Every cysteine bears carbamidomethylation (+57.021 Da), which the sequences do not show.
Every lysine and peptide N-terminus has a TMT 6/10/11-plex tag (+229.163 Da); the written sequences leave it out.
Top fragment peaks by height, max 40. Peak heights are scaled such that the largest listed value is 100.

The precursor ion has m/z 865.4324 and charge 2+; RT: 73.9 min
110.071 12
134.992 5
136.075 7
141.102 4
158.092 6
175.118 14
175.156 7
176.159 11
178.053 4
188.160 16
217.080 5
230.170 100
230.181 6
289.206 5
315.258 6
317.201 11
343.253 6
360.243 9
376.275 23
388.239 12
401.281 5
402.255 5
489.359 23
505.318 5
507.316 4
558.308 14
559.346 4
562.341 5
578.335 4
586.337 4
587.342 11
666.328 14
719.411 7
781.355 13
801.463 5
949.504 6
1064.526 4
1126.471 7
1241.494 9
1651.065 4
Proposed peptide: SAYDDTEN(deam)DLK
Certainty: 0.99
Runners-up: nothing close
Mods: deamidation on N8; Molecular formula: C68[13C]8H118N14[15N]2O29; Error: +2.5 ppm; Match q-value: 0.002
Interpreted peaks:
376.28	y(1)
489.36	y(2)
719.41	y(4)
949.50	y(6)
1064.53	y(7)
317.20	b(1)
388.24	b(2)
666.33	b(4)
781.36	b(5)
1126.47	b(8)
1241.49	b(9)
289.21	a(1)
360.24	a(2)
136.08	imm. Y
230.17	cleaved tag

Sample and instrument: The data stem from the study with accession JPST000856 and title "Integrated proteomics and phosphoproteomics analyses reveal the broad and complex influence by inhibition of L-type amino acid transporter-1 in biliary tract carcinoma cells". Species sampled: Homo sapiens. Sample details: strain: KKU-100; material: biliary tract cancer cells; extract: whole proteome. Proteolytic enzyme: trypsin. MS/MS acquired on Q Exactive.